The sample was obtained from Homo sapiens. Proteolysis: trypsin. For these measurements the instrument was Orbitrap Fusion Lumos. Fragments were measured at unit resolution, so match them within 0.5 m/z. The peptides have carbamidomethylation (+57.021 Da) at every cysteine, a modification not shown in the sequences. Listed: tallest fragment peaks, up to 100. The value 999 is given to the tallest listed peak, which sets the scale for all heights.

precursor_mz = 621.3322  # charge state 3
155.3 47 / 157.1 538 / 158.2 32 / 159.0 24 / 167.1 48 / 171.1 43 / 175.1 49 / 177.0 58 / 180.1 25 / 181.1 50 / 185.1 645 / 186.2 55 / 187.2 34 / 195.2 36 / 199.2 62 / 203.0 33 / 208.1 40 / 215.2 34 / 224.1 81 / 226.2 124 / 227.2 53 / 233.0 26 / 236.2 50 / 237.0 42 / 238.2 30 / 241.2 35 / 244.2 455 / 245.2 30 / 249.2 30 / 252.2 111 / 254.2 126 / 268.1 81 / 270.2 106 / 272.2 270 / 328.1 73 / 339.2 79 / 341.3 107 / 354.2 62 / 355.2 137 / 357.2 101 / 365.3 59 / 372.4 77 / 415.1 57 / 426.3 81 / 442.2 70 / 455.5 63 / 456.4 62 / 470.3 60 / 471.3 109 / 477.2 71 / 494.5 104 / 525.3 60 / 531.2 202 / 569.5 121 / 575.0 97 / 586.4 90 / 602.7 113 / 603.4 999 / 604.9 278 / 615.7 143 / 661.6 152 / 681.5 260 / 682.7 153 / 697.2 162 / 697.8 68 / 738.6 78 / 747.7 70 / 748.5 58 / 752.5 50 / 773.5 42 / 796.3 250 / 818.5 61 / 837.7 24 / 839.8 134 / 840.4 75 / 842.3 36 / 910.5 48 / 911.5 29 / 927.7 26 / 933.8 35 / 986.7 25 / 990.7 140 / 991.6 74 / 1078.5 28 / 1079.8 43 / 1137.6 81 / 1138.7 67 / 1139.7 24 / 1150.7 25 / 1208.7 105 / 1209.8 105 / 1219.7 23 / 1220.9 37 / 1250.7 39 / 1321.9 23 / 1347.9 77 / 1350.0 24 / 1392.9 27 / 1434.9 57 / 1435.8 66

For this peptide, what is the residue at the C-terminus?
K, lysine.

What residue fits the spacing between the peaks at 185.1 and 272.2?
The residue mass of serine (S) is 87.0, which matches the gap of 87.1.

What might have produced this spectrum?
SPSPTALAFGDHPIVQPK [firm, 99%]

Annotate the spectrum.
a2 (157.1), b2-18 (167.1), b2 (185.1), y2-18 (226.2), y2 (244.2), b3-18 (254.2), b3 (272.2), a4 or y6(2+) (341.3), y3-17 (355.2), y3 (372.4), b5 (470.3), y4 (471.3), y15(3+) (531.2), y10(2+) (569.5), y11(2+) (604.9), precursor-18(3+) (615.7), y12(2+) (661.6), y6 (681.5), y13(2+) (697.2), y14(2+) (747.7), y15(2+) (796.3), y7 (818.5), y16(2+) (839.8), y9 (990.7), y9+i (991.6), y10 (1137.6), y10+i (1138.7), y11 (1208.7), y12 (1321.9), y13 (1392.9)